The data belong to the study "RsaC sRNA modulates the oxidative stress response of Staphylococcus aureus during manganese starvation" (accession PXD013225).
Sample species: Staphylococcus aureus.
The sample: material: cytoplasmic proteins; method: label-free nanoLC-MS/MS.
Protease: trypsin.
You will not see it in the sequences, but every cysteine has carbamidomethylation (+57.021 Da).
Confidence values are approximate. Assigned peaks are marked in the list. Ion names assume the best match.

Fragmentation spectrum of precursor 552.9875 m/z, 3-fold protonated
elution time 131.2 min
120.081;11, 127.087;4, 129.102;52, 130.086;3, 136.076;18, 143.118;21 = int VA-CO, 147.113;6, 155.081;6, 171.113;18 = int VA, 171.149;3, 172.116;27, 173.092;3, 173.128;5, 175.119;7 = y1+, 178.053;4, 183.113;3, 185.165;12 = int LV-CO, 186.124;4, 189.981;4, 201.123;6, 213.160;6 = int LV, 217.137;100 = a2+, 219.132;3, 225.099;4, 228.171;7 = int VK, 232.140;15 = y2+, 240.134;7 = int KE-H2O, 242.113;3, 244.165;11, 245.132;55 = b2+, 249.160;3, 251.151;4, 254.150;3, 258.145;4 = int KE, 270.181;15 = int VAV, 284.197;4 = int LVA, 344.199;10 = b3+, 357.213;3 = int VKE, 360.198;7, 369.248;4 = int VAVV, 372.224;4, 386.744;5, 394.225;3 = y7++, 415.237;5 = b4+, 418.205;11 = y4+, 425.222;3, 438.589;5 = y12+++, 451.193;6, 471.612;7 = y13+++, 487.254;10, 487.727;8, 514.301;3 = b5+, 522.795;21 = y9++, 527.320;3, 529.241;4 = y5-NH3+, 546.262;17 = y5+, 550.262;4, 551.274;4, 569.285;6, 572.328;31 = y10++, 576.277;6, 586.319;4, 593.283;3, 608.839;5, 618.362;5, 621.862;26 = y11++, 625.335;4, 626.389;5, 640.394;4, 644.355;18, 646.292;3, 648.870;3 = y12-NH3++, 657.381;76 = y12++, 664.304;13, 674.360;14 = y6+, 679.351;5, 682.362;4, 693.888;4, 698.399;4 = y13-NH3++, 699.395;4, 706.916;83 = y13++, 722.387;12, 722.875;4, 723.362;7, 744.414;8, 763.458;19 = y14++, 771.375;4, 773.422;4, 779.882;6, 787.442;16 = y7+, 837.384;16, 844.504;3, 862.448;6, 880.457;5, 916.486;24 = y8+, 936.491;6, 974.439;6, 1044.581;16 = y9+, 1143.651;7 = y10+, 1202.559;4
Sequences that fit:
* MLVAVVKELKQGEGR	very high
PTMs: none
Formula: C72H129N21O21S
Theoretical neutral mass: 1655.9393 Da
Precursor error: +0.8 ppm
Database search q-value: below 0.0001